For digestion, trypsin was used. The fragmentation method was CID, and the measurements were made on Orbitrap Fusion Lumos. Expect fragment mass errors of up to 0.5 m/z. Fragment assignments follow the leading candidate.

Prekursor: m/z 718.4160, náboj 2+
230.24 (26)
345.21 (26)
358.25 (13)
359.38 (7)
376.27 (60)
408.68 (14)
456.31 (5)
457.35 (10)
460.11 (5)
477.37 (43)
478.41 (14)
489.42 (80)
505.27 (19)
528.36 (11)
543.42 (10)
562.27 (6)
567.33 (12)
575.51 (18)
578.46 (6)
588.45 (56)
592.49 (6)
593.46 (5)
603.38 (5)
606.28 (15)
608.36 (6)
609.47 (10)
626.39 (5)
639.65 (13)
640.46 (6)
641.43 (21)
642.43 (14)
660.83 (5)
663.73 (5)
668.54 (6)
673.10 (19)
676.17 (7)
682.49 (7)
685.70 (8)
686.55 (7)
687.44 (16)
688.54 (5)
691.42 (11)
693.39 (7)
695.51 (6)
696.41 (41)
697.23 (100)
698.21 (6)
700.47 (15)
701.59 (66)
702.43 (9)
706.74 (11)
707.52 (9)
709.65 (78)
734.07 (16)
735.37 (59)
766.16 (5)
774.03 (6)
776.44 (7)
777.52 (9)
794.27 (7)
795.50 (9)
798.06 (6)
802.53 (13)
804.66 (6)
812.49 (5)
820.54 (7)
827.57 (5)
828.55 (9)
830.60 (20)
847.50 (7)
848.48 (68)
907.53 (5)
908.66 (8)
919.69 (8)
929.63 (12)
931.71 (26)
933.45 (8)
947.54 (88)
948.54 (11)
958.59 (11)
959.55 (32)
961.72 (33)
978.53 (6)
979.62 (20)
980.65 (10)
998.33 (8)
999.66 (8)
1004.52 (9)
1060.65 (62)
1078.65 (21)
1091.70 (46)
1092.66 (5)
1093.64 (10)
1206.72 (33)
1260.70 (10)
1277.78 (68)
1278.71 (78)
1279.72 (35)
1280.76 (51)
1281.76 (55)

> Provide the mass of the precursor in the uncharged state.
Subtract 1.00728 from the m/z and multiply the result by 2: 1434.817 Da.

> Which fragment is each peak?
345.21 b1+, 358.25 y1-H2O+, 376.27 y1+, 477.37 a2+, 489.42 y2+, 505.27 b2+, 578.46 a3+, 588.45 y3+, 606.28 b3+, 701.59 y4+, 702.43 y4+ isotope, 709.65 precursor-H2O++, 735.37 b4+, 820.54 a5+, 830.60 y5+, 848.48 b5+, 931.71 y6+, 947.54 b6+, 948.54 b6+ isotope, 1060.65 b7+, 1091.70 y7+, 1092.66 y7+ isotope

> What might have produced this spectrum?
(tmt)-DC(cam)TELVLK(tmt) (almost certain)

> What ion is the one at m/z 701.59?
m/z: 701.59 | Ion: y4+ | Description: the last 4 residues (LVLK), charge 1+